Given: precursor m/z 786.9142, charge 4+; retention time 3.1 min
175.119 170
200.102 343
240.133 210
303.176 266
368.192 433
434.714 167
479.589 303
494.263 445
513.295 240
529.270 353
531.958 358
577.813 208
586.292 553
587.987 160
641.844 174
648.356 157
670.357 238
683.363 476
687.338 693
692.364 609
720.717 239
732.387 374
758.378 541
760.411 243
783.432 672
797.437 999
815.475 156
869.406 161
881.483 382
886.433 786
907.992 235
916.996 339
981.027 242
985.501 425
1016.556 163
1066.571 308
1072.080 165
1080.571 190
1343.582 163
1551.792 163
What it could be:
* (+304.21)-RAEGLGHEQTPLPAAQAQVQATGPEAGR 0.99
Mods: a TMTpro tag on the N-terminus | Molecular formula: C127[13C]7H219N41[15N]2O44 | Calculated mass: 3143.6397 Da | Precursor mass error: -3.8 ppm | Explained intensity: 78% | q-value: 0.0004 | From protein: Microtubule-associated protein 6 (MAP6, Q96JE9) | Protein positions: 250-277 | Residues whose order the peaks leave open: R1-H7, P13-A14, A17-Q18, P24-E25, A26-G27
Peak annotations:
ion	m/z
y(1)	175.12
y(3)	303.18
y(5)	529.27
y(6)	586.29
y(7)	687.34
y(8)	758.38
y(9)	886.43
y(10)	985.50
y(16)	1551.79
b(7)(2+)	513.30
b(8)(2+)	577.81
b(9)(2+)	641.84
b(10)(2+)	692.36
b(11)(3+)	494.26
b(12)(2+)	797.44
b(12)(3+)	531.96
b(14)(2+)	881.48
b(14)(3+)	587.99
b(15)(2+)	917.00
b(16)(2+)	981.03
b(18)(2+)	1080.57
b(18)(3+)	720.72
y(9)-17	869.41
y(9)-18(2+)	434.71
b(10)-18(2+)	683.36
b(15)-18(2+)	907.99
internal AQ	200.10
internal PAA	240.13
internal PAAQ	368.19

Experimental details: The sample originates from Homo sapiens. Digestion was done with trypsin. For these measurements the instrument was Orbitrap Astral and fragmentation was done by HCD.